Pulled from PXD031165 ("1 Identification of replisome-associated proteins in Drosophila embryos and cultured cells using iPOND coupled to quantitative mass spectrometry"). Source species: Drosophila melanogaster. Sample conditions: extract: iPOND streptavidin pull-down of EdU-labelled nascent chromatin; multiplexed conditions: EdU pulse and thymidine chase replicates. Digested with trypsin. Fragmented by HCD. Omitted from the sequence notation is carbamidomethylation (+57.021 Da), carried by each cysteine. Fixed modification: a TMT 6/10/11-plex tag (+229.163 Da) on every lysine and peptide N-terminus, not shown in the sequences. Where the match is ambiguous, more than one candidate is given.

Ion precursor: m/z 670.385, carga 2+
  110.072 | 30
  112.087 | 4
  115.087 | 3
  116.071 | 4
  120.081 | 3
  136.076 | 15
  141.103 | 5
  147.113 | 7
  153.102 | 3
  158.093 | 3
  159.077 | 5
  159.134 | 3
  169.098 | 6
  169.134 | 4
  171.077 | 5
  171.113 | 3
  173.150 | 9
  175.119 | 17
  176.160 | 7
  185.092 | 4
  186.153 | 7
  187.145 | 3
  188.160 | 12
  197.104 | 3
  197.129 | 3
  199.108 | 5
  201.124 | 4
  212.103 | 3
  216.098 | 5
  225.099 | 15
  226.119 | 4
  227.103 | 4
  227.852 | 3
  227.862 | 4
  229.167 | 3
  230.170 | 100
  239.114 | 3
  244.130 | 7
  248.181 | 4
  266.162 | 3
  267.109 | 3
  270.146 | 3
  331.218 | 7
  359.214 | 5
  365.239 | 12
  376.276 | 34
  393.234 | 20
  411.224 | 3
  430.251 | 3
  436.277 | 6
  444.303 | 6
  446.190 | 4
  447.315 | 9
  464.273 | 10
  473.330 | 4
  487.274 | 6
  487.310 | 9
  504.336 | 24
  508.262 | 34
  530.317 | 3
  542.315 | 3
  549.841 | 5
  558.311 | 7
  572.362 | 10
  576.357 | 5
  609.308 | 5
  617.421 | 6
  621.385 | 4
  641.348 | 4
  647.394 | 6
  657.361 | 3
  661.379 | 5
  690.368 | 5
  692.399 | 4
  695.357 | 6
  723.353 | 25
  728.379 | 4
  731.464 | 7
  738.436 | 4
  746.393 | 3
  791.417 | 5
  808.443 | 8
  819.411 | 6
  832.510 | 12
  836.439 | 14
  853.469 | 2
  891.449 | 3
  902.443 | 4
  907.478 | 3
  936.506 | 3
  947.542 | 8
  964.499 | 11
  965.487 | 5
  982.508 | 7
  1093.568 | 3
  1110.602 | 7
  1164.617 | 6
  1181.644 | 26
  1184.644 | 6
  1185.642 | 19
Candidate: YDTNLQK
P(correct): 0.99
Chemical formula: C54[13C]8H100N12[15N]2O18 | Monoisotopic mass: 1338.7549 Da | Explained intensity: 45% | Backbone bonds with an ion: 6 of 6 | From protein: GM08665p (l(2)k14505, Q8T3M6) | Residues: 160-166 | Taxon: Drosophila melanogaster | Measured neutral mass: 1338.755 Da
Peak annotations:
tag ion	230.170
b2	508.262
y1	376.276
b4	723.353
y2	504.336
b1	393.234
Imm-Y	136.076
b5	836.439
y5	832.510
a1	365.239
b6	964.499
y2-NH3	487.310
a5	808.443
y6	947.542
y4	731.464
b5-NH3	819.411
a4	695.357
y3	617.421
precursor-H2O^2+	661.379
b3	609.308
a6	936.506